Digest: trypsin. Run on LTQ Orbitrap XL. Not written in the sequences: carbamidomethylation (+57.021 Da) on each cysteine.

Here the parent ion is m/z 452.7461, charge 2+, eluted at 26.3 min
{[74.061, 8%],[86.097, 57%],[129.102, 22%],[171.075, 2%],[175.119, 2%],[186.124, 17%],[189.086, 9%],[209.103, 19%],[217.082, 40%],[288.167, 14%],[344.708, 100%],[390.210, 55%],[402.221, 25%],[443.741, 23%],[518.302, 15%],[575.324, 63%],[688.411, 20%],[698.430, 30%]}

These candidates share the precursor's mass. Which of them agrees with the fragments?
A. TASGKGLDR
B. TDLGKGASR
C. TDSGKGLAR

Option B.

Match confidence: almost certain
Explained peaks:
| m/z | ion |
|---|---|
| 74.061 | a_1 |
| 86.097 | imm L/I |
| 175.119 | y_1 |
| 186.124 | GK internal |
| 189.086 | a_2 |
| 217.082 | b_2 |
| 288.167 | y_6²⁺ |
| 344.708 | y_7²⁺ |
| 390.210 | y_4 |
| 402.221 | y_8²⁺ |
| 443.741 | parent-H2O²⁺ |
| 518.302 | y_5 |
| 575.324 | y_6 |
| 688.411 | y_7 |